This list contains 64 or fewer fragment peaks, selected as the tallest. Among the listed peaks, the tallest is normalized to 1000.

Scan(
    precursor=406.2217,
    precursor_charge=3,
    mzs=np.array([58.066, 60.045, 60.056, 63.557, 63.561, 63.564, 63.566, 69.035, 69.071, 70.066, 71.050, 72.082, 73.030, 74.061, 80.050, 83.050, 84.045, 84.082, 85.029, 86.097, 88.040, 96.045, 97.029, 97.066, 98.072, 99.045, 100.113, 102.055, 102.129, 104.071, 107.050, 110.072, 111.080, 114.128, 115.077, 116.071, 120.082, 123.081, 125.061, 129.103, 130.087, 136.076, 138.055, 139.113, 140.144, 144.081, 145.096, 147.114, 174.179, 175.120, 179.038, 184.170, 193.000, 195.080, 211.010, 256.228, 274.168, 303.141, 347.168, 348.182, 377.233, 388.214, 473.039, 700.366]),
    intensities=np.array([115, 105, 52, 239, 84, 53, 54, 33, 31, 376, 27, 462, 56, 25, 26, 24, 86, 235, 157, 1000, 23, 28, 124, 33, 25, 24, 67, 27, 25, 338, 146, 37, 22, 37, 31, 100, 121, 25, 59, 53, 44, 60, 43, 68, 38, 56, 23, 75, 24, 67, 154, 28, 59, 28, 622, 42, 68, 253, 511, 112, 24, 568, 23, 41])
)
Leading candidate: none found
Observed mass: 1215.643 Da

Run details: Cleavage enzyme: trypsin. Data acquired on Q Exactive Plus. Charge deconvolution was applied to those fragments whose charge was readable.